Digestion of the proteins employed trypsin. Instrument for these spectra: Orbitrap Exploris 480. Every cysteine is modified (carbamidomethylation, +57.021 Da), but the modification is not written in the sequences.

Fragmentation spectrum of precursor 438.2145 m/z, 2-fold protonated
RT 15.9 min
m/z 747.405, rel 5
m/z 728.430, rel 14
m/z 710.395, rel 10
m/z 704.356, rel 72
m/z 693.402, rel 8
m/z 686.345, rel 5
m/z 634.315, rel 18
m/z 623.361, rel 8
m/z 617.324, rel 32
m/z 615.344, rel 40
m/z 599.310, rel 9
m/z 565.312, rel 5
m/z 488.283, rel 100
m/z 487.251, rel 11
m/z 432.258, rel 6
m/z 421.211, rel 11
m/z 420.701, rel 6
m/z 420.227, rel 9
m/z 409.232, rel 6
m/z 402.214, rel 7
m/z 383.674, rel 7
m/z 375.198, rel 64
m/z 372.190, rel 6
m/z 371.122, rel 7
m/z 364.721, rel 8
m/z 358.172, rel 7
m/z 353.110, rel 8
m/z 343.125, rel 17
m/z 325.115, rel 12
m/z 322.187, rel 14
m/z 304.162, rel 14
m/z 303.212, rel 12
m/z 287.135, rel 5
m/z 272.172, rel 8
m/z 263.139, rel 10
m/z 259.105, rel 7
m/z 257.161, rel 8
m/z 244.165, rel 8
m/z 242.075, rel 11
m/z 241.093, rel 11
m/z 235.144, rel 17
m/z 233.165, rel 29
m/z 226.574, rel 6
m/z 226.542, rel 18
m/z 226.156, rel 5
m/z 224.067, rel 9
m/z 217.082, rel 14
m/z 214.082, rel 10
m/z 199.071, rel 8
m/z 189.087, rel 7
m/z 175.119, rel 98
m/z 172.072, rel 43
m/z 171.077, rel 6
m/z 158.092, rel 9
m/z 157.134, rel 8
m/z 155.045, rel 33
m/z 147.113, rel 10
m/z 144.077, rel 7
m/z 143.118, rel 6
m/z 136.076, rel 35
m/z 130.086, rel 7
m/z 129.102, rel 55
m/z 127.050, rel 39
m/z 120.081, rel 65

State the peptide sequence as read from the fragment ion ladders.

From precursor m/z 438.2145 and charge 2+, the neutral mass comes to 874.414 Da.

y ladder as read from the C-terminus, with water plus a proton (19.018) as the base:
y1 175.119: +156.101 = R
y2 304.162: +129.043 = E
y3 375.198: +71.036 = A
y4 488.283: +113.085 = L/I
y5 617.324: +129.041 = E
y6 704.356: +87.032 = S
MH+ - last y ion: 171.07 = possibly G + N

Take a proton (1.007) as the start and read the b series from the N-terminus:
b2 172.072: +171.065 = possibly G + N
b3 259.105: +87.033 = S

Result: (171.065 Da)SELAER, incomplete where a mass is shown. L = Leu or Ile.

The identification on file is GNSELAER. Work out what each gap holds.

171.065 Da is GN, whose residues add up to 171.064.
The whole peptide comes to 874.414 Da, against 874.414 measured.

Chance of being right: 0.99
Annotated peaks:
y4: 488.283
y1: 175.119
y6: 704.356
y3: 375.198
b2: 172.072
b2-NH3: 155.045
y5: 617.324
y2: 304.162
internal-SE: 217.082
b3-H2O: 241.093
b3-NH3: 242.075
y1-NH3: 158.092
y5-H2O: 599.310
internal-SE-H2O: 199.071
b4-NH3: 371.122
a2: 144.077
internal-SE-CO: 189.087
b3: 259.105
y3-NH3: 358.172
y2-NH3: 287.135
y6-H2O: 686.345